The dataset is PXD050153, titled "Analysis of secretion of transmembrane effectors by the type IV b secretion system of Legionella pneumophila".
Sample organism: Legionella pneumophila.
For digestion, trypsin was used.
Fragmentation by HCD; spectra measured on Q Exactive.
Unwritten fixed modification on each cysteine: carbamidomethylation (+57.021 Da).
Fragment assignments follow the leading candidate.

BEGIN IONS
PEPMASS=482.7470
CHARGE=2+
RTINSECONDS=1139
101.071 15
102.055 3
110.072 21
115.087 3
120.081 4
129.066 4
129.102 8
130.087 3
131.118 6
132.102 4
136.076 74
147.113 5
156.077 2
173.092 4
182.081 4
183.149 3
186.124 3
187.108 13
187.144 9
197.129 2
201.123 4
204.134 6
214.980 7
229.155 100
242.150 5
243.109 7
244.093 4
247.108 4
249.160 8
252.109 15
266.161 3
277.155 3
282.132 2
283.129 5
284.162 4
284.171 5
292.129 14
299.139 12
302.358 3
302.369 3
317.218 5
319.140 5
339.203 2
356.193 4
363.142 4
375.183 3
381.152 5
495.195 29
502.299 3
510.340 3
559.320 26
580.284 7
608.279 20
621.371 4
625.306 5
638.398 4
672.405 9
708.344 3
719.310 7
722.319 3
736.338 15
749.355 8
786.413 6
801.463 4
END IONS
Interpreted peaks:
imm. Q: 101.071
imm. E: 102.055
imm. H: 110.072
y1: 132.102
y2: 229.155
b2: 252.109
y3-H2O: 339.203
internal NIQ: 356.193
b3-H2O: 363.142
b3: 381.152
b4: 495.195
a5: 580.284
b5: 608.279
a6: 708.344
b6-NH3: 719.310
b6: 736.338
Interpretation: HNENIQPL, 99%
Elemental formula: C41H65N13O14 | Explained intensity: 44% | Bonds covered: 6 of 7 | Peptide ends: one end was not made by the enzyme | Order not fixed by the main ion series: H1-N2